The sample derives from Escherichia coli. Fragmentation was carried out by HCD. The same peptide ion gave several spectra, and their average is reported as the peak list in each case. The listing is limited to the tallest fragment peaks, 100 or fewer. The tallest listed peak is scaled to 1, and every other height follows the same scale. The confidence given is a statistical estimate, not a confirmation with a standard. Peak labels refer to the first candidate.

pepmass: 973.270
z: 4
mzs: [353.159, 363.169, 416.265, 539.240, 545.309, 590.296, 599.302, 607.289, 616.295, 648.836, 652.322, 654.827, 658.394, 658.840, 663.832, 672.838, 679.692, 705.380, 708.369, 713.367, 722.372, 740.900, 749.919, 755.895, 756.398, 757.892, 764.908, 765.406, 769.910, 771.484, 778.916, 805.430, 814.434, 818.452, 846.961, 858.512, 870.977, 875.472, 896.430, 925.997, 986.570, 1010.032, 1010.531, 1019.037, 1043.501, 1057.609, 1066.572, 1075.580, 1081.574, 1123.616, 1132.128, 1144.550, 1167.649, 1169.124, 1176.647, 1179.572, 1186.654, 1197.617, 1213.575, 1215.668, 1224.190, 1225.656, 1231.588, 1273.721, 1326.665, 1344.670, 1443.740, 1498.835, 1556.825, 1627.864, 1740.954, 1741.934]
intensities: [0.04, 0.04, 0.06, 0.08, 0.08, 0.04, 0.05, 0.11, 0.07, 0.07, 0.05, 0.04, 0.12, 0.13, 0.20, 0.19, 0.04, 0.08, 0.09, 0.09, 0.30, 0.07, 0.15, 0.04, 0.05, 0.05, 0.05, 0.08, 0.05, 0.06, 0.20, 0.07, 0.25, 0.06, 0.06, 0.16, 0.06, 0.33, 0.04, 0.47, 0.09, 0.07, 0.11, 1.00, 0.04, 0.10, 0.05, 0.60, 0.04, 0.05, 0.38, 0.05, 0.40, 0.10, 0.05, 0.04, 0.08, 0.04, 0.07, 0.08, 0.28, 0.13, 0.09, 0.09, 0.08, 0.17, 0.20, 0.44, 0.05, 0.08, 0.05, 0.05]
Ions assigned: [(416.27, "y3 +QIR"), (545.31, "y4 +E"), (658.39, "y5 +L"), (771.48, "y6 +L"), (858.51, "y7 +S"), (986.57, "y8 +Q"), (1057.61, "y9 +A"), (1186.65, "y10 +E"), (1498.84, "y13 +PSK"), (749.92, "y13++"), (818.45, "y14++ +H"), (846.96, "y15++ +G"), (875.47, "y16++ +G"), (926.00, "y17++ +T"), (1019.04, "y18++ +W"), (679.69, "y18+++"), (1075.58, "y19++ +L"), (1132.13, "y20++ +L"), (1167.65, "y21++ +A"), (1224.19, "y22++ +L"), (1273.72, "y23++ +V"), (1176.65, "y32+++"), (363.17, "b4"), (896.43, "b9"), (1043.50, "b10 +F"), (1144.55, "b11 +T"), (1231.59, "b12 +S"), (616.30, "b12++"), (1344.67, "b13 +L"), (672.84, "b13++"), (1443.74, "b14 +V"), (722.37, "b14++"), (1556.83, "b15 +L"), (778.92, "b15++"), (1627.86, "b16 +A"), (814.43, "b16++"), (1740.95, "b17 +L"), (870.98, "b17++"), (1010.03, "y18-H2O++"), (1010.53, "y18-NH3++"), (1066.57, "y19-H2O++"), (1123.62, "y20-NH3++"), (1215.67, "y22-NH3++"), (1213.58, "b12-H2O"), (607.29, "b12-H2O++"), (1326.67, "b13-H2O"), (663.83, "b13-H2O++"), (713.37, "b14-H2O++"), (769.91, "b15-H2O++"), (805.43, "b16-H2O++"), (353.16, "int(TGGH)"), (1741.93, "b17 isotope")]
Putative IDs:
1. FAGSPLGHEFTSLVLALLWTGGHPSKEAQSLLEQIR (confidence 99%)
Calculated monoisotopic mass: 3889.0527 Da
Bond coverage: 24 of 35
Protein match: Alkyl hydroperoxide reductase subunit F (ahpF, P35340)
Position in protein: 78-113
Taxon: Escherichia coli
Residues whose order the peaks leave open: F1-S4, P5-E9, P24-K26, Q34-R36